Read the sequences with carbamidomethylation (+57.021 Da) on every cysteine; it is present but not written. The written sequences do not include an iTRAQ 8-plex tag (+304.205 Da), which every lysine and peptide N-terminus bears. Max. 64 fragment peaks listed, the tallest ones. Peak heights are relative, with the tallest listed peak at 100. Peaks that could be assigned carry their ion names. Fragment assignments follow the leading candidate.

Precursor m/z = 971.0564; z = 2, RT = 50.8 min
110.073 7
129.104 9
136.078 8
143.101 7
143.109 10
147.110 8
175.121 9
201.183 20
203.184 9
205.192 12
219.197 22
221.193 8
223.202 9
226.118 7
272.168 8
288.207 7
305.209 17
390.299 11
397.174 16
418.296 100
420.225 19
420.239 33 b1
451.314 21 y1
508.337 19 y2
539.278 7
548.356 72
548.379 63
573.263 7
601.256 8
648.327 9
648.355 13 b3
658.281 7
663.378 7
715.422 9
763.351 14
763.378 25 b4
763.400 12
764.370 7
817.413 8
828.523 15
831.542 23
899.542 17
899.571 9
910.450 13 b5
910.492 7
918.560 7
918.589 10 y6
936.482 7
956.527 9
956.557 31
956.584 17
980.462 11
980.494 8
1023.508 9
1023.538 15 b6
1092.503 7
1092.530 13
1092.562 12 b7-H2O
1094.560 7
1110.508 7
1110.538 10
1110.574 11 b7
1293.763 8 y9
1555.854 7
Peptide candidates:
1) DVEDFLSPLLGK	confident
Calculated mass: 1940.1080 Da; Precursor error: -5.0 ppm; Share of listed intensity explained: 19%; Backbone bonds with an ion: 8 of 11; Protein: Large ribosomal subunit protein mL49 (A0ABI7ZRE6); Protein positions: 111-122; Species: Felis catus; Order not shown by the fragments: V2-E3, P8-L10

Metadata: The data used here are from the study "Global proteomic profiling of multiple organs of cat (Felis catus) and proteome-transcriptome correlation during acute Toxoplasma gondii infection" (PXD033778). Source species: Felis catus. The sample: time: 7 days post-infection. Proteins were digested with trypsin. For these measurements the instrument was TripleTOF 5600.